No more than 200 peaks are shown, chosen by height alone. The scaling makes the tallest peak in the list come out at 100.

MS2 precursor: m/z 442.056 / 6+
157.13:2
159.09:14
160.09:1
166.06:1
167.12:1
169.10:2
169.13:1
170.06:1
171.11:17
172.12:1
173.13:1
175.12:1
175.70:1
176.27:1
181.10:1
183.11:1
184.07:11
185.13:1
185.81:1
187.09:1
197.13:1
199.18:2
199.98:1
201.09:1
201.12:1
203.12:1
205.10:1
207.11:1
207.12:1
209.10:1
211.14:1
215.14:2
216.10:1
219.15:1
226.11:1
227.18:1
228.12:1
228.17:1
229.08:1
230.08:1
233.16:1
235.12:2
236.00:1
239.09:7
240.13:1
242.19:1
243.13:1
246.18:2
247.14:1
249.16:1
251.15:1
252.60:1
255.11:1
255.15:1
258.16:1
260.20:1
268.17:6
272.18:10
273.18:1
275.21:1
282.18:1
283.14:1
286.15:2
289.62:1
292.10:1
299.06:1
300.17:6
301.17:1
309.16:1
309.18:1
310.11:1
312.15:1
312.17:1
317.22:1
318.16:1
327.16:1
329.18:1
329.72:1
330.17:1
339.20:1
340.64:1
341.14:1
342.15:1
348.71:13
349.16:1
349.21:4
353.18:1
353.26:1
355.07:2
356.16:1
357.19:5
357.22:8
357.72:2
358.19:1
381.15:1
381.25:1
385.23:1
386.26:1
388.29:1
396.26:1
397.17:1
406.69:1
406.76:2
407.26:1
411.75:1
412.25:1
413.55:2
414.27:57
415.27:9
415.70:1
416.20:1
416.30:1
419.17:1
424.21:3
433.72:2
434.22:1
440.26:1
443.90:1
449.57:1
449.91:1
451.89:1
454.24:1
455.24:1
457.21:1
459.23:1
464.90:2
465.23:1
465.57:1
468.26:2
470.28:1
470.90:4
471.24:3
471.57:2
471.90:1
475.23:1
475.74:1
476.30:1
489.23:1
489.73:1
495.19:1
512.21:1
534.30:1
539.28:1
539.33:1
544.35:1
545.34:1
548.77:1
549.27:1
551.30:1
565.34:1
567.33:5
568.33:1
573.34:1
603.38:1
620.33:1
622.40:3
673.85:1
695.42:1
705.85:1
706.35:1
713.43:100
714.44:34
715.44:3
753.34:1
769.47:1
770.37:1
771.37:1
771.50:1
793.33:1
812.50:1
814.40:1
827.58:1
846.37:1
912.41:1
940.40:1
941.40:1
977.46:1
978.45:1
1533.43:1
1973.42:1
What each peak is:
275.21 y2
388.29 y3
622.40 y5
769.47 y6
385.23 y6 2+
551.30 y9 2+
413.55 y10 3+
451.89 y11 3+
705.85 y12 2+
470.90 y12 3+
185.13 b2
415.70 b7 2+
977.46 b8
489.23 b8 2+
673.85 y12-CH4SO 2+
167.12 b2-H2O
406.69 b7-H2O 2+
157.13 a2
416.20 b7 2+ M+1
471.24 y12 3+ M+1
471.57 y12 3+ M+2
471.90 y12 3+ M+3
489.73 b8 2+ M+1
978.45 b8 M+1
Best match: LAYM[+15.9949]PHTFFIGDHANM[+15.9949]FPHLKK - 0.60

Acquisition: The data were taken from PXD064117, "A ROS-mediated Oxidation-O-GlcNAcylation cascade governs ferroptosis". Taxon: Homo sapiens. The study examines how ferroptosis-induced reactive oxygen species oxidise and activate O-GlcNAc transferase (OGT), which O-GlcNAcylates FOXK2 to drive SLC7A11 transcription and ferroptosis resistance in hepatocellular carcinoma. Immunoprecipitated FOXK2 and gel-purified OGT were digested and analysed by LC-MS/MS to map O-GlcNAcylation and oxidation sites. Digestion enzyme: trypsin. The measurements used Orbitrap Fusion Lumos as the mass spectrometer and HCD for fragmentation.